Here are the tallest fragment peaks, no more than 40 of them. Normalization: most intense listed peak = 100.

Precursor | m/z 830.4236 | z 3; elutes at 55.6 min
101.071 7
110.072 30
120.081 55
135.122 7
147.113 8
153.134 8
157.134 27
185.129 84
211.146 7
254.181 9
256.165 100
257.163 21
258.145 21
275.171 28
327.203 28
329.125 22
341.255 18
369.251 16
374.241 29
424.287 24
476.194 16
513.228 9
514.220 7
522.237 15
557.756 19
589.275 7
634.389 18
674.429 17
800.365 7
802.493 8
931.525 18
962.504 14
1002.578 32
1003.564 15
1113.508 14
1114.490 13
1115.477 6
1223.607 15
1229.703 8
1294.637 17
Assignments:
  153.134 y1 +K[+6.0201]
  254.181 y2 +T
  424.287 y4 +GL
  674.429 y6 +HL
  802.493 y7 +Q
  931.525 y8 +E
  1002.578 y9 +A
  1229.703 y11 +NL
  800.365 b7
  1113.508 b10 +QNA
  135.122 y1-H2O
  513.228 b9-NH3²⁺
  101.071 immonium Q
  110.072 immonium H
  120.081 immonium F
Ranking:
#1 SNAHYNLQNAFNLAEQHLGLTK[+6.0201], 0.90
Formula: C103[13C]6H167N33O34
Calculated mass: 2488.2554 Da
Error: -2.6 ppm
Intensity explained: 31%
Bonds covered: 10 of 21
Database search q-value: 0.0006
Order taken from the database: S1-L7, Q8-A10, N12-L13, H17-L18, G19-L20

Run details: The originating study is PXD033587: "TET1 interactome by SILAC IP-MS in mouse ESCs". The biological material was derived from Mus musculus. Recorded for this sample: material: embryonic stem cells; silac mix: Tet1 FLAG IP (light) vs empty vector IP (heavy). The digesting enzyme was trypsin. The spectra come from LTQ Orbitrap Velos, and fragmentation was by HCD.